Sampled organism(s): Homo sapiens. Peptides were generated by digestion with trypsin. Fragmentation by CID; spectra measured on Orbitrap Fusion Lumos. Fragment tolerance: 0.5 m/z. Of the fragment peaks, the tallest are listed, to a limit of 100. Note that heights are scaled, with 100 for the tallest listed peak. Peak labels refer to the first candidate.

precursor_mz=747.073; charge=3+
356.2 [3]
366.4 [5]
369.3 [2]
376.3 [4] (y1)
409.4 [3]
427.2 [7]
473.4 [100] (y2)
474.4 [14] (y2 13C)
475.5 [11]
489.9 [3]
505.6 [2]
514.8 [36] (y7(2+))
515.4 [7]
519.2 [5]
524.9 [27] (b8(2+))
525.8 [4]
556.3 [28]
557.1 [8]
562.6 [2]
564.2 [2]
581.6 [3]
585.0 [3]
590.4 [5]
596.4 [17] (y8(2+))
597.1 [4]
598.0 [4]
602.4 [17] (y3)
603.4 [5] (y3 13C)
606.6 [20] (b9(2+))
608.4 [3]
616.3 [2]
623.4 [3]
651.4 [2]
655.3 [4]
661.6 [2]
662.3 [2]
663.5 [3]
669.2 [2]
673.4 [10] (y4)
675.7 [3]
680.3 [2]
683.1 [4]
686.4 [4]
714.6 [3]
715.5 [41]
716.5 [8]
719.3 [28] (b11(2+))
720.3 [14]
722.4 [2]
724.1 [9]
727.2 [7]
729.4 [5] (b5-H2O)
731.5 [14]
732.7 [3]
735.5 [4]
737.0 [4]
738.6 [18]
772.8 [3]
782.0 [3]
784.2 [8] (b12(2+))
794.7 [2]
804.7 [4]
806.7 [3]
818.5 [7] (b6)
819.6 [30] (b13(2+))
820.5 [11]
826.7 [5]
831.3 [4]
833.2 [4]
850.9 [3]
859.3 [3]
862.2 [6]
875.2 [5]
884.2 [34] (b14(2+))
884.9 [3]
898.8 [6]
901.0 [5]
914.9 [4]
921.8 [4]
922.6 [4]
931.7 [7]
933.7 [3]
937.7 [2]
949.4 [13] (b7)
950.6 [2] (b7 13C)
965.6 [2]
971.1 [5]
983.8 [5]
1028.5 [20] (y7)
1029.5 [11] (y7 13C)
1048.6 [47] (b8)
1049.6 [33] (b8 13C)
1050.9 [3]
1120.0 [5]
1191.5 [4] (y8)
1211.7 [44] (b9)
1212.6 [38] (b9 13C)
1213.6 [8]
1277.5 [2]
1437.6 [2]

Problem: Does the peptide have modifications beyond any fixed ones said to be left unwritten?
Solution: Yes. Present: a TMT 6/10/11-plex tag on the N-terminus and a TMT 6/10/11-plex tag on K16.

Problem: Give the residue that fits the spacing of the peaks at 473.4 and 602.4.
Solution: The observed gap, 129.0, agrees with the residue mass of glutamate (E), 129.0.

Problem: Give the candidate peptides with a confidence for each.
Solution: [+229.1629]-FIVGTAMVYPEEAEPK[+229.1629] (confidence 99%)

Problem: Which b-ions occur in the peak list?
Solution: b6, b7, b8, b9, b11, b12, b13 and b14.

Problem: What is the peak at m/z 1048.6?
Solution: It is b8 at m/z 1048.6: the first 8 residues (FIVGTAMV), charge 1+.